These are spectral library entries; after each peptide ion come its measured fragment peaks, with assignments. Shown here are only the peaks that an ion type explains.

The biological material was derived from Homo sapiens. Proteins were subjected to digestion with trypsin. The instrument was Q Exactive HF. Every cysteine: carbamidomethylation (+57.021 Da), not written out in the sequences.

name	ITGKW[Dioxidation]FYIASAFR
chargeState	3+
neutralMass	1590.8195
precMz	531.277
m/z,intensidade,atribuição
551.293,999,y5
244.165,998,a3
215.139,933,b2
197.128,590,b2-H2O
664.377,508,y6
120.081,483,immonium F
136.076,478,immonium Y
480.257,424,y4
974.506,360,y8
827.441,262,y7
187.144,214,a2
186.123,210,internal GK
175.119,171,y1
928.456,128,b7
393.224,122,y3
1192.582,122,y9
404.191,118,internal GKW[Dioxidation]
765.390,101,b6
618.318,100,b5
159.077,97,internal TG
505.239,95,internal TGKW[Dioxidation]
305.160,92,y2-NH3
Confidence: 90%

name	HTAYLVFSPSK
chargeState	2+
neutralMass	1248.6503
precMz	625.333
m/z,intensidade,atribuição
110.072,999,immonium H
129.102,536,y1-H2O
331.197,388,y3
147.112,345,y1
616.321,315,prec-H2O^2
239.113,296,b2
120.081,292,immonium F
1011.545,201,y9
418.229,196,y4
136.075,191,immonium Y
130.086,118,y1-NH3
919.477,106,b8
664.359,97,y6
1112.596,93,y10
685.362,88,b6
565.298,82,y5
940.516,74,y8
234.145,66,y2
901.452,66,b8-H2O
Confidence: 99%